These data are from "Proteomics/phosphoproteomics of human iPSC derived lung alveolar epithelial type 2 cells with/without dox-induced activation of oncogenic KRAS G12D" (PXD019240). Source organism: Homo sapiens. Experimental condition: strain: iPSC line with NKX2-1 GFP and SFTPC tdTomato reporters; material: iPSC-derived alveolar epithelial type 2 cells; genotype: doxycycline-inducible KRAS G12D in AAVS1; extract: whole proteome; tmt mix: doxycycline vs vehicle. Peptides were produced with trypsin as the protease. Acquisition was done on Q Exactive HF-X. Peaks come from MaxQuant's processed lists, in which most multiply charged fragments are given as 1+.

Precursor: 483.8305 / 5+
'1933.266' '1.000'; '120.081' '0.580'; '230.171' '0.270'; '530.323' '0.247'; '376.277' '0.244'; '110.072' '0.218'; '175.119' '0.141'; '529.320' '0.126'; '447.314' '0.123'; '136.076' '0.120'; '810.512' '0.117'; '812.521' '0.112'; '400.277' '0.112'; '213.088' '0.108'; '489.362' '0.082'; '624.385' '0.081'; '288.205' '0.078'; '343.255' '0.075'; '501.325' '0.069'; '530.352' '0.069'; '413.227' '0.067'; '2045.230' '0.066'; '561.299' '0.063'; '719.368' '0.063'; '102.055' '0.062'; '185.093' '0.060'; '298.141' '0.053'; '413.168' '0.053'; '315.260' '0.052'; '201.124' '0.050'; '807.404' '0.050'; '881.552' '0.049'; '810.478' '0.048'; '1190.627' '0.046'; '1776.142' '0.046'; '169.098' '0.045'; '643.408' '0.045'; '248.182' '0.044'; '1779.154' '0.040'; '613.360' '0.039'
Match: FPAEDEFPDLSAHNNHM[Oxidation]AK[TMT6plex]
Confidence: uncertain, 50%
Next best: anything else (uncertain, 50%)
Measured neutral mass: 2414.116 Da
Marked peaks: 102.055 [imm. E], 110.072 [imm. H], 120.081 [imm. F], 230.171 [cleaved tag], 298.141 [internal PAE], 376.277 [y(1)], 413.168 [internal PAED], 447.314 [y(2)], 530.352 [y(3)-CH4SO], 1190.627 [y(9)-CH4SO]